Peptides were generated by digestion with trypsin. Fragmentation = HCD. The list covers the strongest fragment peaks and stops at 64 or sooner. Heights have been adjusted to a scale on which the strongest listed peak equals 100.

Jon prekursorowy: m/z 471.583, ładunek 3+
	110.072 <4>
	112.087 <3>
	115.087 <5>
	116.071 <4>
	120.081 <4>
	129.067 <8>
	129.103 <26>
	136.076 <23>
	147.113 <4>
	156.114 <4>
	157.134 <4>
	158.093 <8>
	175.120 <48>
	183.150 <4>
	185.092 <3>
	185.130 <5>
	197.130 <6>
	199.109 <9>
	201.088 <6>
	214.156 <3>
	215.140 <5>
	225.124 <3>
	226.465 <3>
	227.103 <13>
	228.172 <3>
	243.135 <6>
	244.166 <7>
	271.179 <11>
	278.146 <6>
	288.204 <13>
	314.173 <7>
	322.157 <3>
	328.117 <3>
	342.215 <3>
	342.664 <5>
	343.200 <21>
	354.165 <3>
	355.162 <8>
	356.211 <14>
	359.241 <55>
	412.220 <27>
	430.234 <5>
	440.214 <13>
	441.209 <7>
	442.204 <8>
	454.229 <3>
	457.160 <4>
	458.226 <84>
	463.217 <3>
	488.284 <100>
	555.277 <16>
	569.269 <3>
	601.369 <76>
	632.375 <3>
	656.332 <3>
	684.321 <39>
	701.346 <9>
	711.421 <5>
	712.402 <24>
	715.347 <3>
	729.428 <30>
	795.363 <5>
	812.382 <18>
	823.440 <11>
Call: KVDDPEQLEAIR
Assignment confidence: high, 99%
Modified residues: none
Chemical formula: C60H101N17O22
Monoisotopic mass: 1411.7307 Da
Share of listed intensity explained: 78%
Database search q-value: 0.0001
Observed mass: 1411.727 Da
Order taken from the database: K1-V2
Fragment assignments: 175.120 -> y1, 288.204 -> y2, 359.241 -> y3, 488.284 -> y4, 601.369 -> y5, 729.428 -> y6, 228.172 -> b2, 343.200 -> b3, 458.226 -> b4, 555.277 -> b5, 278.146 -> b5++, 684.321 -> b6, 342.664 -> b6++, 812.382 -> b7, 158.093 -> y1-NH3, 271.179 -> y2-NH3, 342.215 -> y3-NH3, 711.421 -> y6-H2O, 712.402 -> y6-NH3, 356.211 -> y6-H2O++, 440.214 -> b4-H2O, 454.229 -> b8-H2O++, 430.234 -> a4, 656.332 -> a6, 157.134 -> internal-AI-CO, 185.130 -> internal-AI, 199.109 -> internal-PE-CO, 201.088 -> internal-EA, 215.140 -> internal-LE-CO, 225.124 -> internal-LE-H2O, 227.103 -> internal-PE, 243.135 -> internal-LE, 314.173 -> internal-LEA, 328.117 -> internal-DDP, 355.162 -> internal-PEQ, 457.160 -> internal-DDPE, 112.087 -> imm(R-NH3)